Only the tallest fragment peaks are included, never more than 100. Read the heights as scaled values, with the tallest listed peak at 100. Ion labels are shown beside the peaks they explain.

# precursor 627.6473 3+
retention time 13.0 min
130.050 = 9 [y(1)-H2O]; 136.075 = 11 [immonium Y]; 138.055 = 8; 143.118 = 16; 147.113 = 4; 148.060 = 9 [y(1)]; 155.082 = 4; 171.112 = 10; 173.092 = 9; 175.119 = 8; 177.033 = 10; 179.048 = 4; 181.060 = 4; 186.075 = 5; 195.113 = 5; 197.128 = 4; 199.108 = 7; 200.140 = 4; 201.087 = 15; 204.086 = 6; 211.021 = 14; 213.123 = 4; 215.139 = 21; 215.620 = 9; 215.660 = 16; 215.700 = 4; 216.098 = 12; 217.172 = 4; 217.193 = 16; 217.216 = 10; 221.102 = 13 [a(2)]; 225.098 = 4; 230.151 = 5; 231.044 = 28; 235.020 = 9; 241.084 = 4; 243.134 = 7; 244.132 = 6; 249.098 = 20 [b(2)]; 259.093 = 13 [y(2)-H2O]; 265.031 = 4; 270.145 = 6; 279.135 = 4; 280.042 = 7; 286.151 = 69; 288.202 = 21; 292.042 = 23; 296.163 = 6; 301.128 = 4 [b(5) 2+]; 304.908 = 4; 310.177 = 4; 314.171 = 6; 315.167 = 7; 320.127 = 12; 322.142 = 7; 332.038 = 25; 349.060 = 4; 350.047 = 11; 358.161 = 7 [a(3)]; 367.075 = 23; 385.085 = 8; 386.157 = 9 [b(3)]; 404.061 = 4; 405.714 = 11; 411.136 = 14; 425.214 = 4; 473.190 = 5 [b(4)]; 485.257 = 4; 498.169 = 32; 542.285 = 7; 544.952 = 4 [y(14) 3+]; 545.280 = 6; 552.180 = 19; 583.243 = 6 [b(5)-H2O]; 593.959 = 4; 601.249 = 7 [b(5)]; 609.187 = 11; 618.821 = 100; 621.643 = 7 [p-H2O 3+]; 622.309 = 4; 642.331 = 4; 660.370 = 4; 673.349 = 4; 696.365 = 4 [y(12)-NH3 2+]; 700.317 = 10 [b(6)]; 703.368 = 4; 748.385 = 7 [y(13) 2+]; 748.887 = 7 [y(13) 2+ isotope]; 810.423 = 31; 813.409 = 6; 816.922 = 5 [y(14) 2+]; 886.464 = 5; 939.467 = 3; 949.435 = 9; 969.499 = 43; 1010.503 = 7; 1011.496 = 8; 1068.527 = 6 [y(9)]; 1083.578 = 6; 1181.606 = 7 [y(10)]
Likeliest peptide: (pyro)-QHHSQVIYTRATKAEE
Estimated confidence: 90%
Mods: cyclisation to pyroglutamate on the N-terminus
Elemental formula: C81H125N25O27
Monoisotopic mass: 1879.9177 Da
Precursor mass error: +1.3 ppm
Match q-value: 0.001
Protein match: 40S ribosomal protein S25 (HERILL_LOCUS15778, A0A7R8Z2E4)
Position in protein: 101-116
Precursor neutral mass: 1879.920 Da
Order not fixed by the main ion series: Q1-H2, Y8-E15

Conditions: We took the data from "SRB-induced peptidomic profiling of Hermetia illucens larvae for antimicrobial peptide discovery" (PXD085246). The biological material was derived from Hermetia illucens. The study looks for antimicrobial peptides that black soldier fly larvae make when challenged with the sulfate-reducing bacterium Desulfovibrio vulgaris. Fifth-instar larvae injected with D. vulgaris were compared with untreated control larvae by peptidomics, and upregulated peptides were screened as antimicrobial candidates. The sample: material: whole larvae; time: fifth-instar larvae, 24 h after challenge; treatment: untreated control; extract: 8 M urea lysate, ultrafiltration filtrate (peptides). Protease digestion: not performed. Fragmentation: HCD; instrument: Q Exactive HF-X.